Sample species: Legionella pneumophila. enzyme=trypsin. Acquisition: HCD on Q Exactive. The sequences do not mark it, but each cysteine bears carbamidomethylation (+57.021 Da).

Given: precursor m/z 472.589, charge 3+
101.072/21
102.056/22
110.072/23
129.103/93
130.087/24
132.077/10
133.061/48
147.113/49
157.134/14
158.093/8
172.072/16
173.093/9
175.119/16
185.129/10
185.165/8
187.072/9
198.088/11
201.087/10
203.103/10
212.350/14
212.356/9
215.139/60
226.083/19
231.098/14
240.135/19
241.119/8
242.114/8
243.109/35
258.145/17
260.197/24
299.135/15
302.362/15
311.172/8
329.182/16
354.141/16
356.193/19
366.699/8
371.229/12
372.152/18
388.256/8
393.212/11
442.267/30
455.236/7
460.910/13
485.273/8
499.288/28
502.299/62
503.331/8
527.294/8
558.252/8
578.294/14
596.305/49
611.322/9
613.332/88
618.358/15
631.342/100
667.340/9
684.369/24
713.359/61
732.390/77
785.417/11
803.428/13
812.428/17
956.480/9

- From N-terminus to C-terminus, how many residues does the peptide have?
  Its length is 13 residues.

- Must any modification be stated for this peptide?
  No, none.

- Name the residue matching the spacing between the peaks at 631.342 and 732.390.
  The two peaks differ by 101.048; this matches threonine (T), residue mass 101.048.

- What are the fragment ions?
  101.072 = immonium Q | 102.056 = immonium E | 129.103 = y1-H2O | 130.087 = y1-NH3 | 147.113 = y1 | 157.134 = int. AL-CO | 172.072 = int. GN | 173.093 = int. AT | 185.129 = int. AL | 201.087 = int. EA | 203.103 = int. TE-CO | 231.098 = int. TE | 240.135 = b2-H2O | 241.119 = b2-NH3 | 243.109 = int. NQ | 258.145 = b2 | 260.197 = y2 | 311.172 = b3-H2O | 329.182 = b3 | 354.141 = int. ENQ-H2O | 356.193 = int. NQI | 366.699 = y6++ | 371.229 = y3-NH3 | 372.152 = int. ENQ | 388.256 = y3 | 393.212 = b8++ | 442.267 = b4 | 485.273 = y4-NH3 | 499.288 = b5 | 502.299 = y4 | 596.305 = b6-NH3 | 613.332 = b6 | 631.342 = y5 | 667.340 = b7-NH3 | 684.369 = b7 | 732.390 = y6 | 785.417 = b8 | 803.428 = y7 | 956.480 = y9-H2O

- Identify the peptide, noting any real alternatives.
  {"KEALGNATENQIK": "very strong, 99%"}

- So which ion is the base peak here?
  m/z 631.342 corresponds to y5, i.e. the last 5 residues (ENQIK), charge 1+.